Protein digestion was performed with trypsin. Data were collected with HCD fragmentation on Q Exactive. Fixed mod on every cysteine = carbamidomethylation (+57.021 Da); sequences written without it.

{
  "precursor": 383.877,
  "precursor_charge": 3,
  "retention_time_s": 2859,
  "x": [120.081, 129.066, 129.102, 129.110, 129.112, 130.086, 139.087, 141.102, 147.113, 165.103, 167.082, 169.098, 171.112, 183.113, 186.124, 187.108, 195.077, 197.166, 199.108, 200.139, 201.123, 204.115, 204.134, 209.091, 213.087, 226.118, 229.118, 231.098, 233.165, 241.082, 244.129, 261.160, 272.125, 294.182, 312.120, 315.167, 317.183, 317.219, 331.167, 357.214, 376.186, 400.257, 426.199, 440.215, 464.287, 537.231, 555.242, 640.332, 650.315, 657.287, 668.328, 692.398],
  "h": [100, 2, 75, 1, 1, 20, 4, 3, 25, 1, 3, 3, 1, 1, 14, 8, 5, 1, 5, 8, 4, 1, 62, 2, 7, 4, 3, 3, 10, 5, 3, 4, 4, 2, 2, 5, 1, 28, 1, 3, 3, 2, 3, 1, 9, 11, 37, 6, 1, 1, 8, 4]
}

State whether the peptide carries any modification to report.
The answer is no.

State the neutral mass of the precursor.
Using (m/z − 1.00728) × 3, the mass is 1148.609 Da.

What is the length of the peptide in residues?
10 residues long.

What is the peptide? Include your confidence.
EEAKDLFLGK [99%]

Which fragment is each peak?
147.113 y1 +K, 204.134 y2 +G, 317.219 y3 +L, 464.287 y4 +F, 692.398 y6 +DL, 129.102 y1-H2O, 130.086 y1-NH3, 186.124 y2-H2O, 187.108 y2-NH3, 241.082 b2-H2O, 312.120 b3-H2O, 440.215 b4-H2O, 555.242 b5-H2O, 668.328 b6-H2O, 231.098 a2, 171.112 internal-LG, 200.139 internal-AK, 201.123 internal-DL-CO, 229.118 internal-DL, 233.165 internal-LF-CO, 244.129 internal-KD, 261.160 internal-LF, 315.167 internal-AKD, 357.214 internal-KDL, 376.186 internal-DLF, 120.081 imm. F

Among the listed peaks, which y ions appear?
y1, y2, y3, y4 and y6.

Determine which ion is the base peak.
m/z 120.081 is identified as imm. F, representing the immonium ion of phenylalanine.

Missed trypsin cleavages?
Missed sites: 1, after K4.